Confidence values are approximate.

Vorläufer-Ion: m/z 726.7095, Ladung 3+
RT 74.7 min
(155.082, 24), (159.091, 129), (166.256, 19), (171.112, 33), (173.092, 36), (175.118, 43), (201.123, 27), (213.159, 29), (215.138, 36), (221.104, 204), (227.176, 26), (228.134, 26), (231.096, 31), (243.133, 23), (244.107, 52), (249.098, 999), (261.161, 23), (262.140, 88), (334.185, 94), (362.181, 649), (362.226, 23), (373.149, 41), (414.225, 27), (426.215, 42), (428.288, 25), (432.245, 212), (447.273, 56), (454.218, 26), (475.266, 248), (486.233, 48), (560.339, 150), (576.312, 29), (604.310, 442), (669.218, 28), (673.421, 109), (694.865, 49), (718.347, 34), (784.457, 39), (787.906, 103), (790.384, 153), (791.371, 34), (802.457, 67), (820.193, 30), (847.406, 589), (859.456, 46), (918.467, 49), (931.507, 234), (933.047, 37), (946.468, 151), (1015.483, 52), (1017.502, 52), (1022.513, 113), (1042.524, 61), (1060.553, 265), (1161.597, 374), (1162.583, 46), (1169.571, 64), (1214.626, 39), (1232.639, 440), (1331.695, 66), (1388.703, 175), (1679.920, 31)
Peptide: [-17.0265]-QHILEWGVATEEELKGLDK, 0.99
PTMs: cyclisation to pyroglutamate on the N-terminus; Chemical formula: C98H152N24O32; Precursor mass error: +2.9 ppm; Matched intensity: 86%; Cleavages seen: 15 of 18; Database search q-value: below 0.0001; Organism: Sordaria macrospora; Observed mass: 2177.107 Da
Matched peaks:
155.08: int. AT-H2O
159.09: immonium W
171.11: int. VA
173.09: int. AT
215.14: int. LE-CO
221.10: a2
227.18: int. IL
228.13: int. GVA
231.10: int. TE
243.13: int. LE
244.11: int. WG
249.10: b2
262.14: y2
334.19: a3
362.18: b3
373.15: int. EWG
432.25: y4
447.27: a4
475.27: b4
486.23: int. LEWG
560.34: y5
576.31: a5
604.31: b5
673.42: y6
694.87: y13^2
784.46: y7-H2O
787.91: y14^2
790.38: b6
802.46: y7
847.41: b7
931.51: y8
946.47: b8
1017.50: b9
1060.55: y9
1161.60: y10
1214.63: y11-H2O
1232.64: y11
1331.70: y12

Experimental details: Sample from Sordaria macrospora. Sample details: strain: R19027 (wild type); genotype: wild type; genome: PRJNA391581; material: mycelium; time: 7 days; medium: BMM liquid medium; method: trypsin digestion, pH 8. Proteins were proteolysed with trypsin.